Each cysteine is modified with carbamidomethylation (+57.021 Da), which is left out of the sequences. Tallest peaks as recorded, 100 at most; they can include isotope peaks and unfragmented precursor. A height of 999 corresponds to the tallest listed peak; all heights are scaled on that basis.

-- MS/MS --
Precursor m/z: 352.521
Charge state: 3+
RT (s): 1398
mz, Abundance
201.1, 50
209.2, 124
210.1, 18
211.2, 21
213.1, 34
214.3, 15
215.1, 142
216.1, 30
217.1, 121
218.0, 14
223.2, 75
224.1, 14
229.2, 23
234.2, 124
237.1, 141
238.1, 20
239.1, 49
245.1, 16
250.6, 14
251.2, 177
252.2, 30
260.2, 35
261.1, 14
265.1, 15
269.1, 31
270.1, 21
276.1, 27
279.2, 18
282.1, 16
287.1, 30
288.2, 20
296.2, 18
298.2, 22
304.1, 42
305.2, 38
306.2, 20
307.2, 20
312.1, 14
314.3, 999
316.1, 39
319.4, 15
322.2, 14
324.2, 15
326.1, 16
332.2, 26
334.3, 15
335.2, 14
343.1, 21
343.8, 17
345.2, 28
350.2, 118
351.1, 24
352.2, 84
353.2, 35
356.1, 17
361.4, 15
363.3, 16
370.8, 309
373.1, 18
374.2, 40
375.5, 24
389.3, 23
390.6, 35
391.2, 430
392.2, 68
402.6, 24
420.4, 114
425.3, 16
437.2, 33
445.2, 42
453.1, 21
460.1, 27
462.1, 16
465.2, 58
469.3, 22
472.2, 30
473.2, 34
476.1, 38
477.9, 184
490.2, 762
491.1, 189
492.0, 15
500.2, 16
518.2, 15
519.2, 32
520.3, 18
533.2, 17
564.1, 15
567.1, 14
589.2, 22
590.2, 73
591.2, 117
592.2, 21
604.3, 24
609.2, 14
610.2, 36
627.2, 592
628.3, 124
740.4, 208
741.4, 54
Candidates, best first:
- TDVLHVSER (confident)
Chemical formula: C44H74N14O16; Monoisotopic mass: 1054.5407 Da; Bond coverage: 7 of 8; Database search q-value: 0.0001; Precursor neutral mass: 1054.541 Da; Residues whose order the peaks leave open: E8-R9
Peak annotations:
215.1	b4(2+)
217.1	b2
304.1	y2
314.3	y5(2+)
316.1	b3
370.8	y6(2+)
374.2	y3-NH3
391.2	y3
392.2	y3 iso1
420.4	y7(2+)
477.9	y8(2+)
490.2	y4
491.1	y4 iso1
627.2	y5
628.3	y5 iso1
740.4	y6
741.4	y6 iso1

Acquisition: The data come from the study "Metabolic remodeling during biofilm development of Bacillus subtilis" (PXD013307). This sample is of Bacillus subtilis subsp. subtilis NCIB 3610 = ATCC 6051 = DSM 10 origin. Recorded for this sample: strain: NCIB 3610; material: pellicle biofilm cells; time: 32 h. Protease: trypsin. For these spectra the fragmentation method was HCD. Low-resolution MS/MS; allow 0.5 m/z on fragment masses.